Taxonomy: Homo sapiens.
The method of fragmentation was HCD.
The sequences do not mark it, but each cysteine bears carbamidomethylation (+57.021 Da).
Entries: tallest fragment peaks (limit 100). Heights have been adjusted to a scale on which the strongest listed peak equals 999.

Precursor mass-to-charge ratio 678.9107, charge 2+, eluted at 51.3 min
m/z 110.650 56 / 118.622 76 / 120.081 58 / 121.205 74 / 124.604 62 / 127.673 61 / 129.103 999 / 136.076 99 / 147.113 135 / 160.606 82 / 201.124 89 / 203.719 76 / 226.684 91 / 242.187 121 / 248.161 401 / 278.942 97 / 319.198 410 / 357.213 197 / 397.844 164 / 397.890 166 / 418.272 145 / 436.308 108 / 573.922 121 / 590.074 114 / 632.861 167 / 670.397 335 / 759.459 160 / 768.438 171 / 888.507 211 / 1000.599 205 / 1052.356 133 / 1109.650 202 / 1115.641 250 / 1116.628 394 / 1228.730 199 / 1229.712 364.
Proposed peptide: KLDLQELVVATK (0.99)
Chemical formula: C61H109N15O19
Calculated mass: 1355.8024 Da
Bonds covered: 8 of 11
Observed mass: 1355.807 Da
Residues whose order the peaks leave open: L4-Q5, E6-V8
Peak assignments: 129.10 y1-H2O; 147.11 y1; 242.19 b2; 248.16 y2; 319.20 y3; 357.21 b3; 418.27 y4; 670.40 precursor-NH3++; 759.46 y7; 1000.60 y9; 1109.65 b10; 1115.64 y10; 1228.73 y11